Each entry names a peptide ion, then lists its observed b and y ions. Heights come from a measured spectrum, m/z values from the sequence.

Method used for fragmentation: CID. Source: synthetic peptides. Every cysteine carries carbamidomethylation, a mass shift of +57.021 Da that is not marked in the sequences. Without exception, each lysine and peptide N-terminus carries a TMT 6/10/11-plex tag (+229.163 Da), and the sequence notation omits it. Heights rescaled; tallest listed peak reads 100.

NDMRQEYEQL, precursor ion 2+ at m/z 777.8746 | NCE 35
• 344.213 | 7 b1
• 437.724 | 4 b5^2+
• 459.240 | 74 b2
• 502.245 | 14 b6^2+
• 552.266 | 1 y4
• 583.777 | 13 b7^2+
• 590.281 | 6 b3
• 606.272 | 1 y9^2+
• 648.298 | 41 b8^2+
• 681.309 | 2 y5
• 712.327 | 100 b9^2+
• 746.382 | 12 b4
• 809.368 | 1 y6
• 874.440 | 2 b5
• 965.469 | 7 y7
• 1003.483 | 7 b6
• 1096.509 | 80 y8
• 1166.546 | 5 b7
• 1211.536 | 4 y9
• 1295.589 | 7 b8

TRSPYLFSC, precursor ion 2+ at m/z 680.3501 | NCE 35
• 266.081 | 29 y2
• 331.218 | 3 b1
• 336.206 | 1 b4^2+
• 413.149 | 14 y3
• 417.737 | 23 b5^2+
• 474.279 | 36 b6^2+
• 487.319 | 19 b2
• 515.245 | 7 y8^2+
• 526.233 | 6 y4
• 547.813 | 82 b7^2+
• 574.351 | 16 b3
• 591.329 | 100 b8^2+
• 689.296 | 9 y5
• 786.349 | 19 y6
• 834.467 | 17 b5
• 873.381 | 5 y7
• 947.551 | 53 b6
• 1029.482 | 6 y8
• 1094.620 | 57 b7
• 1181.652 | 18 b8

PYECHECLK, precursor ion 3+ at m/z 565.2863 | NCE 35
• 245.184 | 1 y2^2+
• 325.199 | 2 y3^2+
• 327.223 | 2 b1
• 376.276 | 68 y1
• 389.720 | 3 y4^2+
• 458.250 | 54 y5^2+
• 489.360 | 63 y2
• 490.286 | 25 b2
• 523.234 | 70 b6^2+
• 538.265 | 76 y6^2+
• 602.786 | 6 y7^2+
• 603.250 | 59 b7^2+
• 619.329 | 62 b3
• 649.390 | 100 y3
• 659.792 | 20 b8^2+
• 684.318 | 5 y8^2+
• 778.433 | 56 y4
• 779.360 | 79 b4
• 915.492 | 5 y5
• 916.418 | 19 b5
• 1045.461 | 2 b6

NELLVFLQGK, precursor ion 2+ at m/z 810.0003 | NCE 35
• 344.213 | 12 b1
• 376.276 | 14 y1
• 433.297 | 40 y2
• 473.256 | 52 b2
• 561.356 | 41 y3
• 573.876 | 2 y8^2+
• 586.340 | 62 b3
• 638.397 | 1 y9^2+
• 674.440 | 58 y4
• 699.424 | 100 b4
• 798.492 | 57 b5
• 821.508 | 91 y5
• 920.577 | 68 y6
• 945.561 | 52 b6
• 1033.661 | 46 y7
• 1058.645 | 32 b7
• 1146.745 | 37 y8
• 1186.703 | 22 b8
• 1243.725 | 6 b9
• 1275.787 | 13 y9

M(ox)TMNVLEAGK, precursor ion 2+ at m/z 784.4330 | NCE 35
• 376.276 | 27 y1
• 377.206 | 19 b1
• 433.297 | 49 y2
• 478.253 | 8 b2
• 504.334 | 100 y3
• 545.810 | 14 y8^2+
• 596.334 | 3 y9^2+
• 609.294 | 11 b3
• 633.377 | 53 y4
• 723.337 | 22 b4
• 746.461 | 80 y5
• 822.405 | 34 b5
• 845.529 | 33 y6
• 935.489 | 28 b6
• 959.572 | 40 y7
• 1064.532 | 56 b7
• 1090.613 | 33 y8
• 1135.569 | 25 b8
• 1191.661 | 59 y9
• 1192.590 | 38 b9

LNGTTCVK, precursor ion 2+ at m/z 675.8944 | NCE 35
• 343.254 | 50 b1
• 376.276 | 77 y1
• 457.297 | 37 b2
• 475.344 | 28 y2
• 504.771 | 3 y7^2+
• 514.319 | 19 b3
• 615.366 | 34 b4
• 635.375 | 42 y3
• 716.414 | 19 b5
• 736.422 | 48 y4
• 837.470 | 24 y5
• 876.445 | 36 b6
• 894.492 | 61 y6
• 975.513 | 38 b7
• 1008.535 | 100 y7

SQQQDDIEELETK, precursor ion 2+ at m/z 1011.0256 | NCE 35
• 317.202 | 5 b1
• 376.276 | 12 y1
• 445.261 | 8 b2
• 477.323 | 32 y2
• 545.813 | 5 y7^2+
• 573.319 | 12 b3
• 606.366 | 19 y3
• 701.378 | 16 b4
• 719.450 | 31 y4
• 816.405 | 68 b5
• 848.493 | 24 y5
• 852.928 | 2 y12^2+
• 931.432 | 100 b6
• 977.535 | 23 y6
• 1044.516 | 14 b7
• 1090.619 | 65 y7
• 1173.558 | 23 b8
• 1205.646 | 52 y8
• 1302.601 | 28 b9
• 1320.673 | 14 y9
• 1415.685 | 16 b10
• 1448.732 | 7 y10
• 1544.728 | 22 b11
• 1576.790 | 3 y11
• 1645.775 | 7 b12
• 1704.849 | 2 y12